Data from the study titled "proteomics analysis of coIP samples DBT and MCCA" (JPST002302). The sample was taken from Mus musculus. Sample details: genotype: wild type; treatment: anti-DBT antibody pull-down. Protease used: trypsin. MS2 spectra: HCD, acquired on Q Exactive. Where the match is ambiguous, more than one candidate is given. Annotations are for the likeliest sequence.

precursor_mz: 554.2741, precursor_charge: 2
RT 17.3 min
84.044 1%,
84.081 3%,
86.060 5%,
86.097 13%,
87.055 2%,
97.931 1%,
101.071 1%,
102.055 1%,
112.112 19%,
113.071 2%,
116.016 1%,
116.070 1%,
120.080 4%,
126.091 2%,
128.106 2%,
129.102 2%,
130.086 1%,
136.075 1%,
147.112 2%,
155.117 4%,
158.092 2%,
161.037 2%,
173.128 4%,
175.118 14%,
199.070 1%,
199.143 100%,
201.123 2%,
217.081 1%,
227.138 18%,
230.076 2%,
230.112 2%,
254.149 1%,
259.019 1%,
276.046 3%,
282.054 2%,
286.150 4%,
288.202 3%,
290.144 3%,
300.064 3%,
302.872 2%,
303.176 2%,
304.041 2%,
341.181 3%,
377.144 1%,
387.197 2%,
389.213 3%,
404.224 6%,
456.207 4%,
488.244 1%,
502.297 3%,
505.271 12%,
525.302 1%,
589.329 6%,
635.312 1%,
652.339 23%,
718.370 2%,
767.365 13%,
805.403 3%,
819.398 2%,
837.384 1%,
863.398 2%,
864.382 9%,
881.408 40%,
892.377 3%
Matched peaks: 175.118: y1 +R; 303.176: y2 +Q; 404.224: y3 +T; 505.271: y4 +T; 652.339: y5 +F; 767.365: y6 +D; 881.408: y7 +N; 227.138: b2 +(+26)-SL; 341.181: b3 +N; 456.207: b4 +D; 158.092: y1-NH3; 286.150: y2-NH3; 387.197: y3-NH3; 488.244: y4-NH3; 635.312: y5-NH3; 863.398: y7-H2O; 864.382: y7-NH3; 86.060: a1; 199.143: a2; 230.076: int ND; 230.112: int TQ; 377.144: int NDF; 84.044: imm Q-NH3; 86.097: imm L/I; 87.055: imm N; 101.071: imm Q; 120.080: imm F
ID: (+26)-SLNDFTTQR
Estimated probability: 0.75